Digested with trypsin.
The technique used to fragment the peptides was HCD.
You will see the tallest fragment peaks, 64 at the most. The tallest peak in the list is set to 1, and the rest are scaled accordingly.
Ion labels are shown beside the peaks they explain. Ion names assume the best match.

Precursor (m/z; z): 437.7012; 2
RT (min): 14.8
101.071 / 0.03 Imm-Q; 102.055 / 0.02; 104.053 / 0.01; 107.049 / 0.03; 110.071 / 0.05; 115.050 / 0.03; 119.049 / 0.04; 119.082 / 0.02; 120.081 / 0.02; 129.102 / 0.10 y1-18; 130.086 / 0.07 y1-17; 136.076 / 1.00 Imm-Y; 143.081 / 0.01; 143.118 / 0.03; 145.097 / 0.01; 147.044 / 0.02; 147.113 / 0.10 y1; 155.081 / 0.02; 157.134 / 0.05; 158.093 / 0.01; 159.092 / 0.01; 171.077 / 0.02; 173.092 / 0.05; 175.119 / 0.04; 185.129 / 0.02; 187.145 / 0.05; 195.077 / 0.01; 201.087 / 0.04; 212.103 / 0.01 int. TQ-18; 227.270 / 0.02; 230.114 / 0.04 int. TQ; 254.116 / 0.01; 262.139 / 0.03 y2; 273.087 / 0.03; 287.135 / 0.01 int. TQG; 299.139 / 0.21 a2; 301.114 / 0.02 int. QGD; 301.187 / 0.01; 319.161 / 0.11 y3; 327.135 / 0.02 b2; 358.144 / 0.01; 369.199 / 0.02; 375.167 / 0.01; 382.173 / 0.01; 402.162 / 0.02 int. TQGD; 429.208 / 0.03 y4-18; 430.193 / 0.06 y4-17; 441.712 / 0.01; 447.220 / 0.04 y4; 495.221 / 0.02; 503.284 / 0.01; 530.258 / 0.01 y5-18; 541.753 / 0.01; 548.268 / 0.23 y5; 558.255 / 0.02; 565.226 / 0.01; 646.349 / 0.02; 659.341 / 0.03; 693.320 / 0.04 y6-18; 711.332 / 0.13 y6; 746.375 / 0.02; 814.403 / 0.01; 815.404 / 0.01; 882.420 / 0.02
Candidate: YYTQGDK
How sure: confident, 99%
Modified residues: none; Molecular formula: C39H55N9O14; Calculated mass: 873.3868 Da; Mass error: +1.1 ppm; Bonds covered: 6 of 6; Neutral mass: 873.388 Da